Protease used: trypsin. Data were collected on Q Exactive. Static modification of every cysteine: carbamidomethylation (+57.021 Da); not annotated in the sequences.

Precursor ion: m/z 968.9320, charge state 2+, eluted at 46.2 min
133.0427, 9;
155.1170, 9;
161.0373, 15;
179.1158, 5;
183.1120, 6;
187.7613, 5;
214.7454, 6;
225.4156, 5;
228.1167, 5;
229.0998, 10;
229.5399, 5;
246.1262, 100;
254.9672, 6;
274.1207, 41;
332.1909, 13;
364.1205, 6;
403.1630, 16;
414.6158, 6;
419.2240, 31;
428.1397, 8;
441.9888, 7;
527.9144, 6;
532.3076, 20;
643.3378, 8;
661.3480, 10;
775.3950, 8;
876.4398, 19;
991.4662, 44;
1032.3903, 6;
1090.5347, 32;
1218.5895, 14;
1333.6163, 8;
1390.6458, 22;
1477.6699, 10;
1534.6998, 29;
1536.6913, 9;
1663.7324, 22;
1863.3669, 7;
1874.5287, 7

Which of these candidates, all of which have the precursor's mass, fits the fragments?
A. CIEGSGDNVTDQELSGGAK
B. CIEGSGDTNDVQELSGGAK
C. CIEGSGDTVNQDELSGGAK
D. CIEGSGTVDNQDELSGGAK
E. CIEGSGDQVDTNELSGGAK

E, i.e. CIEGSGDQVDTNELSGGAK. Matched b and y ions per candidate: 12 for A, 12 for B, 12 for C, 11 for D and 16 for E.

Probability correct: 99%
Annotated peaks:
- a2, 246.13
- y10, 991.47
- b2, 274.12
- y11, 1090.53
- y5, 419.22
- y16, 1534.70
- y17, 1663.73
- y14, 1390.65
- y6, 532.31
- y9, 876.44
- b3, 403.16
- y12, 1218.59
- y4, 332.19
- y7, 661.35
- y15, 1477.67
- a1, 133.04
- y7-H2O, 643.34
- y13, 1333.62
- y8, 775.40